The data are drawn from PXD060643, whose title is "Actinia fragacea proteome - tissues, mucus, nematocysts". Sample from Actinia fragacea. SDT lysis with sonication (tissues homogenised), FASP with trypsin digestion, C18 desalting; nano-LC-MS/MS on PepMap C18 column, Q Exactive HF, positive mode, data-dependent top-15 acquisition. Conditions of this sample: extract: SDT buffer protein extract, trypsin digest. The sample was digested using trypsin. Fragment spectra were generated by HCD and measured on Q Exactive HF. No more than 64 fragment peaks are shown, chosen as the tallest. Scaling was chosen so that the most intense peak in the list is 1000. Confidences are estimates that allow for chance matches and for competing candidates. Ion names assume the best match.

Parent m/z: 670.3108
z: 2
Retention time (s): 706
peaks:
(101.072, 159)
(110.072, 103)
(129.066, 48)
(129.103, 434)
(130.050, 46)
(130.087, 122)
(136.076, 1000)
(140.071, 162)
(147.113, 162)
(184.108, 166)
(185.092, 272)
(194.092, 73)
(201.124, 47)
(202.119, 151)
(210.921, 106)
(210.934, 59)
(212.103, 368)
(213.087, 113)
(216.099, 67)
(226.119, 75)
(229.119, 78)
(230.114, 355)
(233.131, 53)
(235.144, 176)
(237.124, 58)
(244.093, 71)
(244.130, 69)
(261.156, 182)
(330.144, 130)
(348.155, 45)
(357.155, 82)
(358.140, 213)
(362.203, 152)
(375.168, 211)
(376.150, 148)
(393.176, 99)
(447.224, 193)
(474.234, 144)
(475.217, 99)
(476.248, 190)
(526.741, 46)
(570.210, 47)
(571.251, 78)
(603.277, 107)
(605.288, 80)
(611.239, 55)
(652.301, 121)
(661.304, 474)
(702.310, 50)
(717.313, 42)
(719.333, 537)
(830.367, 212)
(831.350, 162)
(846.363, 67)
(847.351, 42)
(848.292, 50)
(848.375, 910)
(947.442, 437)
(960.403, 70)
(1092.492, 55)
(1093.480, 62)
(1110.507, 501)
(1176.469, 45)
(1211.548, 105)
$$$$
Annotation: no ion series assigned
Matches: not identified